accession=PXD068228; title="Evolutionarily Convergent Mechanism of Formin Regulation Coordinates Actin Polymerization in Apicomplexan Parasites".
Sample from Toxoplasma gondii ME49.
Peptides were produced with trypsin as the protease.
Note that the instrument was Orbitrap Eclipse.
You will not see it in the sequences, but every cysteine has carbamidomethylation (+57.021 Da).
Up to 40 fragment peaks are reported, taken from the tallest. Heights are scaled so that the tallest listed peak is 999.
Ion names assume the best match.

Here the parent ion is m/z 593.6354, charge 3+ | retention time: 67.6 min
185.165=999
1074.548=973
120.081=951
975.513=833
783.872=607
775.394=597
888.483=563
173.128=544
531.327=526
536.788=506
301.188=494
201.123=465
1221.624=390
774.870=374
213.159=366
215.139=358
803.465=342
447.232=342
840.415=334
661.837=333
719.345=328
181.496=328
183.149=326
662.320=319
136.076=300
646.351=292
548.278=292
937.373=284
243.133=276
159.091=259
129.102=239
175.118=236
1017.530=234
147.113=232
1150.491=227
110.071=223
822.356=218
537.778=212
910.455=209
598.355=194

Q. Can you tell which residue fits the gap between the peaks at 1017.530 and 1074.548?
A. The peaks are 57.018 apart, matching glycine (G) with residue mass 57.021.

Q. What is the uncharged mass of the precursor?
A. It comes to 1777.884 Da, via (m/z − 1.00728) × 3.

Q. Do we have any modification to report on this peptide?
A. Nope.

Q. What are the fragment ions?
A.
y1	147.113
y4	531.327
y5	646.351
y6	775.394
y7	888.483
y8	1017.530
y9	1074.548
y9^2	537.778
y10	1221.624
y11^2	661.837
y12^2	719.345
y13^2	783.872
y14^2	840.415
b2	213.159
y1-H2O	129.102
y13-H2O^2	774.870
a2	185.165
int(LE-CO)	215.139
int(LE)	243.133
imm. F	120.081

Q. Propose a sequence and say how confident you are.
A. VLEDTFGEIEDVREK
How sure: 90%
Other possibilities: none

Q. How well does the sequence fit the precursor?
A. Theory gives m/z 593.6317; the error is then +6.2 ppm.